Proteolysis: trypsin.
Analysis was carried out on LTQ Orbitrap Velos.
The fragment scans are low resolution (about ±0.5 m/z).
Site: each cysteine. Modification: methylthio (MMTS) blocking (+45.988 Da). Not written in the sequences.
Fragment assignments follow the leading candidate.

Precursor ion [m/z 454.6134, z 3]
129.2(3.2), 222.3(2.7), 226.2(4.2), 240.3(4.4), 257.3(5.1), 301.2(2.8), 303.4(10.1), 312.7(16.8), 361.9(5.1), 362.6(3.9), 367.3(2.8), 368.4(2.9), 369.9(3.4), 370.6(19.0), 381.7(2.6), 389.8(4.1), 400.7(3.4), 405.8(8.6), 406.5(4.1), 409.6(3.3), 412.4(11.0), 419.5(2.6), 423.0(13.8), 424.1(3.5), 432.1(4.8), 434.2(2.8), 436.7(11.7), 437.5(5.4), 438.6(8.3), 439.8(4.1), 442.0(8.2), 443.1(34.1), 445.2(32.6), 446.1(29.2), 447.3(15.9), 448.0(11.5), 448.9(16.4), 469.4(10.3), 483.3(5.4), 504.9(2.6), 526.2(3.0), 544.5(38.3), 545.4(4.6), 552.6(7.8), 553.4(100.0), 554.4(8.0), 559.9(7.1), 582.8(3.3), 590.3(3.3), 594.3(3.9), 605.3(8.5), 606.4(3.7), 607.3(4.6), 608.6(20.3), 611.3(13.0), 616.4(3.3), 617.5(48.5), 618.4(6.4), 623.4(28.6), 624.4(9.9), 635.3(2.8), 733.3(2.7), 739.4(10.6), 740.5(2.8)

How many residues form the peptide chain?
The peptide has 13 residues.

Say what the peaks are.
mz,ion
623.4,y(6)+
504.9,y(10)++
553.4,y(11)++
617.5,y(12)++
257.3,b(2)+
611.3,b(6)+
739.4,b(7)+
370.6,b(7)++
559.9,b(11)++
544.5,y(11)-H2O++
608.6,b(12)++ or y(12)-H2O++
448.9,parent-H2O+++
624.4,y(6)+ isotope
740.5,b(7)+ isotope

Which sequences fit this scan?
KKPDAAKPGPKPK [very high]

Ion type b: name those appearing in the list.
b2, b6, b7 and b11.

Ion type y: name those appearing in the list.
y6, y10, y11 and y12.

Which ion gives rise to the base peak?
m/z 553.4, ion y(11)++, the last 11 residues (PDAAKPGPKPK), charge 2+.